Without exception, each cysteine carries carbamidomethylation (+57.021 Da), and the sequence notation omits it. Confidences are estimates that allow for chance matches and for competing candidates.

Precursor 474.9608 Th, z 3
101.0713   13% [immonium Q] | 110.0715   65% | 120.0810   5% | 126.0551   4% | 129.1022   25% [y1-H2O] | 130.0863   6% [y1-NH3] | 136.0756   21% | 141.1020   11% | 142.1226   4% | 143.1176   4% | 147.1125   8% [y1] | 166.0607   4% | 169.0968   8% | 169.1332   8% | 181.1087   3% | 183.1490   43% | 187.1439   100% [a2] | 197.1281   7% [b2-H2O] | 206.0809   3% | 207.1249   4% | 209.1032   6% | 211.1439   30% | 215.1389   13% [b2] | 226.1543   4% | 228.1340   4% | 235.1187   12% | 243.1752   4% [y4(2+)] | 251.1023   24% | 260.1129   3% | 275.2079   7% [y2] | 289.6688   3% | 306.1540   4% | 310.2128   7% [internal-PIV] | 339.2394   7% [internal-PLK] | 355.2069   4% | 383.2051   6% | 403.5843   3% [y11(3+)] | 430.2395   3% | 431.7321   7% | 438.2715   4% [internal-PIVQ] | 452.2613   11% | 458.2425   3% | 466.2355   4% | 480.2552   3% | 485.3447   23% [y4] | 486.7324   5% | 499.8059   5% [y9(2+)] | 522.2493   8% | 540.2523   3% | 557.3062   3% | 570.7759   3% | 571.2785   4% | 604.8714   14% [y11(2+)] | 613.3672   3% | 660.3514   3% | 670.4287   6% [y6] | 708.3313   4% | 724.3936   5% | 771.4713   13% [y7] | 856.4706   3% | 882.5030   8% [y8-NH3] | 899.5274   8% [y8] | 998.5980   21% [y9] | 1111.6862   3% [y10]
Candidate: TIPIVQTGQPLKK
Match confidence: 99%
Competing matches: none
PTMs: none; Formula: C65H115N17O18; Calculated monoisotopic mass: 1421.8606 Da; Mass error: -0.0 ppm; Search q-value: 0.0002; Residues the ladder does not order: T1-I2, G8-Q9, P10-L11

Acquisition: The sample was taken from Aedes aegypti aegypti. The sample: material: eggshell from mature ovarian follicles; extract: 6 M guanidine hydrochloride extraction, gel band; time: 4 days after blood meal. The digest was prepared with trypsin. Run on Q Exactive Plus.